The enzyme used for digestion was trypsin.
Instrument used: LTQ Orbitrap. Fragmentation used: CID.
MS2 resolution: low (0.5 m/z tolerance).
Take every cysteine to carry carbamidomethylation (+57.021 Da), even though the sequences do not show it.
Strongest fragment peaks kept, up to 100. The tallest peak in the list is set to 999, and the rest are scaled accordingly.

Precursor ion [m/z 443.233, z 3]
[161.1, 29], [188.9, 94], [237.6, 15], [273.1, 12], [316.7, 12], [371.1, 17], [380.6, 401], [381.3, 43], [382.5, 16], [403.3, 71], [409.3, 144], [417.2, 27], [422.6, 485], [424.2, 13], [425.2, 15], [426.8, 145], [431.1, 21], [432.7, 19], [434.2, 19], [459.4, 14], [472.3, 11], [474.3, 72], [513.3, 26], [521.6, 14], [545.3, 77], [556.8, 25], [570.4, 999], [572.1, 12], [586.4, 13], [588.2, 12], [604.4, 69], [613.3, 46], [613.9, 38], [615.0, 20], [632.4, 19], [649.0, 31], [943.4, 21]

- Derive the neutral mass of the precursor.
  Neutral mass = 3 × (m/z − 1.00728) = 1326.677 Da.

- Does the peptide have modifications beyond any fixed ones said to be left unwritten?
  No, none to report.

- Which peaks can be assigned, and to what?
  161.1 a2, 188.9 b2, 380.6 y10+++, 570.4 y10++, 613.9 y11++, 943.4 y8

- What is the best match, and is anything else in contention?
  TSPVNGALEFHR, confident, 99%

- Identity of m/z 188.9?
  Peak at m/z 188.9, assigned b2: the first 2 residues (TS), charge 1+.

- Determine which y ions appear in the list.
  y8, y10 and y11.

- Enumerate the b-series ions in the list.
  b2.

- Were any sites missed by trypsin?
  Zero missed sites.